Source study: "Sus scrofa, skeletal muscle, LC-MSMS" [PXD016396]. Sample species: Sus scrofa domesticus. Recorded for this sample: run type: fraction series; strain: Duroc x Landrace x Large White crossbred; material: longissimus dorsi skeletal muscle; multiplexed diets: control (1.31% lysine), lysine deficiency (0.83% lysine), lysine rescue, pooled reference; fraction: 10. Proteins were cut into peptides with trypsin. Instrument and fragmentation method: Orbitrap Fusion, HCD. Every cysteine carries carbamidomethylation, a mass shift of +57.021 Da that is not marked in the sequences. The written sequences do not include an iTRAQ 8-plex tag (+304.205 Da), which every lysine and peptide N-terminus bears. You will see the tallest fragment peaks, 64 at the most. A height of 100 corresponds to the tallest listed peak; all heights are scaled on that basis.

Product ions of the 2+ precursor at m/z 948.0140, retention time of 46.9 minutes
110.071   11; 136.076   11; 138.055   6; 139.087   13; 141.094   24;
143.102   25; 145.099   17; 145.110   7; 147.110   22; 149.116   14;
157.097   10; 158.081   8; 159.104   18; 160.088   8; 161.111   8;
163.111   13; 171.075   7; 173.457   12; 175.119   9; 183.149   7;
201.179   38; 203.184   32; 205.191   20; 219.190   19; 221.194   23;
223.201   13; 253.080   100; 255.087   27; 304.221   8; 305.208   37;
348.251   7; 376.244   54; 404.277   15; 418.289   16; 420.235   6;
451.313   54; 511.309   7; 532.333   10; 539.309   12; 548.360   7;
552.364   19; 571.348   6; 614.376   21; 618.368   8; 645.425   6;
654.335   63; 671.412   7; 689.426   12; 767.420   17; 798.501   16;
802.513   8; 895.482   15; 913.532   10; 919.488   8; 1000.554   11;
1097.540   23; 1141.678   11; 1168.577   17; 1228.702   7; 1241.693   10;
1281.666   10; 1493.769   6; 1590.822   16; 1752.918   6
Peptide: AYDLQSDAIYK
Assignment confidence: 0.50
Could also be: AYDLQSDALYK, probability 0.50
These differ only by I and L, which have the same mass.
Measured neutral mass: 1894.013 Da
Assignments, assuming the first: imm. Y (136.076); a1 (348.251); b1 (376.244); y1 (451.313); a2 (511.309); b2 (539.309); y2 (614.376); b3 (654.335); b4 (767.420); y4 (798.501); b5 (895.482); y5 (913.532); y6 (1000.554); b7 (1097.540); b8 (1168.577); y8 (1241.693); b9 (1281.666)